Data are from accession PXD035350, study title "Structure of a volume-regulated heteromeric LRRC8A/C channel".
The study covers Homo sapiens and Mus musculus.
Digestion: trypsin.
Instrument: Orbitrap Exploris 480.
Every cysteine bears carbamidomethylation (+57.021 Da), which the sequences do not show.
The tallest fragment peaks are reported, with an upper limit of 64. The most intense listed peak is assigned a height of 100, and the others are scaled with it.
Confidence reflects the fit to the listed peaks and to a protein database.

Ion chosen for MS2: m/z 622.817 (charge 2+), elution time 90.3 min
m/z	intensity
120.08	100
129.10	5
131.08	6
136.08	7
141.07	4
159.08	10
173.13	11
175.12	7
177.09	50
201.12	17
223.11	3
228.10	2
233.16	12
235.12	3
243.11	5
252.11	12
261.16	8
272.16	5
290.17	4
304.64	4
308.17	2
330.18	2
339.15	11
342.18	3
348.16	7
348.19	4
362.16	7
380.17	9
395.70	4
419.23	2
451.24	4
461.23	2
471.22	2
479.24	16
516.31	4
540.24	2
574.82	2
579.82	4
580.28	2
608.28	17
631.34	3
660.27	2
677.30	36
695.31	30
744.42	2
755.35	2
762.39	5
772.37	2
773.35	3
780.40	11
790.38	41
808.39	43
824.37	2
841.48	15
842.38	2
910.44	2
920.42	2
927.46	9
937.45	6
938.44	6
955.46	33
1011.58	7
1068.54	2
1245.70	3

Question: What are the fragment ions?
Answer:
| m/z | ion |
|---|---|
| 120.08 | Imm-F |
| 177.09 | y(2)+ |
| 808.39 | b(7)+ |
| 790.38 | b(7)-H2O+ |
| 677.30 | b(6)-H2O+ |
| 955.46 | b(8)+ |
| 695.31 | b(6)+ |
| 201.12 | internal-SI |
| 608.28 | b(5)+ |
| 479.24 | b(4)+ |
| 233.16 | internal-IF-CO |
| 252.11 | b(2)+ |
| 780.40 | a(7)+ |
| 173.13 | internal-SI-CO |
| 339.15 | b(6)-H2O++ |
| 159.08 | y(2)-H2O+ |
| 927.46 | a(8)+ |
| 380.17 | b(3)+ |
| 261.16 | internal-IF |
| 362.16 | b(3)-H2O+ |
| 348.16 | b(6)++ |
| 938.44 | b(8)-NH3+ |
| 937.45 | b(8)-H2O+ |
| 272.16 | y(3)-H2O+ |
| 243.11 | internal-NQ |
| 451.24 | a(4)+ |
| 290.17 | y(3)+ |
| 348.19 | internal-SIF |
| 395.70 | b(7)-H2O++ |
| 304.64 | b(5)++ |
| 342.18 | internal-NQV |
| 330.18 | internal-SIF-H2O |
| 471.22 | internal-NQVE |
| 419.23 | y(4)-H2O+ |
| 1068.54 | b(9)+ |
| 580.28 | a(5)+ |
| 461.23 | b(4)-H2O+ |

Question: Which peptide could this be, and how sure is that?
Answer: HNQVESIFLSA - 99%